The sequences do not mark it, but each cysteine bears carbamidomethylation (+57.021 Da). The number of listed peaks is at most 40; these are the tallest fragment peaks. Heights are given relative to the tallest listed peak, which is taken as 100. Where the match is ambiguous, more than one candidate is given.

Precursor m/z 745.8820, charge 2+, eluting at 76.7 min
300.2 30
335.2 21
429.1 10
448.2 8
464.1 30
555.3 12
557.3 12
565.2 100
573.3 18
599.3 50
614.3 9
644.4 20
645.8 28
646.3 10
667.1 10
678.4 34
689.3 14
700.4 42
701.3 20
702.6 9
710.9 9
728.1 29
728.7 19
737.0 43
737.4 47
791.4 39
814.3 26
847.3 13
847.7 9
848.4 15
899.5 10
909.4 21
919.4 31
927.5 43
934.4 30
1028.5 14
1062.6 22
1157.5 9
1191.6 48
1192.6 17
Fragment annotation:
b2: 300.2
b3: 429.1
b4: 557.3
y7: 599.3
b5: 644.4
y13++: 689.3
y8: 700.4
y8 isotope: 701.3
precursor-H2O++: 737.0
b6: 791.4
y9: 847.3
y10: 934.4
y11: 1062.6
y12: 1191.6
y12 isotope: 1192.6
Putative peptide: IWEQSFTPAAAAAK
Certainty: almost certain
Calculated monoisotopic mass: 1489.7565 Da; Precursor mass error: -4.7 ppm; Source protein: WDR5-like beta-propeller domain-containing protein (AB1Y20_002055, A0AB34J803); Organism: Prymnesium parvum; Observed mass: 1489.749 Da; Residues whose order the peaks leave open: P8-K14

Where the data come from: Taxon: Prymnesium parvum. Cleavage enzyme: trypsin. Mass spectrometer Orbitrap Fusion, fragmentation CID. Expect fragment mass errors of up to 0.5 m/z.